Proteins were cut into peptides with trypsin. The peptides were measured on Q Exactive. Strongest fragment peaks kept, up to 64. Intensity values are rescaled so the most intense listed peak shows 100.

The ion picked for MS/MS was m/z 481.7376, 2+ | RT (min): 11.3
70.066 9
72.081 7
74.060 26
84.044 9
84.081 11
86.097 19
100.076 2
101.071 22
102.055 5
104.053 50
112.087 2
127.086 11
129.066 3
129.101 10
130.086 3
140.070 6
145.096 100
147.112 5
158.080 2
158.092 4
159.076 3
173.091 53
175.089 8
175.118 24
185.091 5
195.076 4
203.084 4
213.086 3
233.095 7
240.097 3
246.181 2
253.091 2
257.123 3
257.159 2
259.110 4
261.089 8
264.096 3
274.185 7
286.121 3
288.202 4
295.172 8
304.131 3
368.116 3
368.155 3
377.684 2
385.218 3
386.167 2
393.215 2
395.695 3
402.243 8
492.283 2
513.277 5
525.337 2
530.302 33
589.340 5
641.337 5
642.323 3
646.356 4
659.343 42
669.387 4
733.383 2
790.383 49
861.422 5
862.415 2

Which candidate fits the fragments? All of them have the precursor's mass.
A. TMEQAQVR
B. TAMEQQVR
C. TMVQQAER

B, sequence TAMEQQVR.

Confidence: confident, 99%
Fragment matches: 175.118 = y1, 274.185 = y2, 402.243 = y3, 530.302 = y4, 659.343 = y5, 790.383 = y6, 395.695 = y6^2, 861.422 = y7, 173.091 = b2, 304.131 = b3, 158.092 = y1-NH3, 257.159 = y2-NH3, 385.218 = y3-NH3, 513.277 = y4-NH3, 641.337 = y5-H2O, 286.121 = b3-H2O, 74.060 = a1, 145.096 = a2, 175.089 = internal AM-CO, 203.084 = internal AM, 233.095 = internal ME-CO, 257.123 = internal QQ, 261.089 = internal ME, 368.155 = internal EQQ-H2O, 386.167 = internal EQQ, 72.081 = imm. V, 84.044 = imm. E-H2O, 101.071 = imm. Q, 102.055 = imm. E, 104.053 = imm. M, 112.087 = imm. R-NH3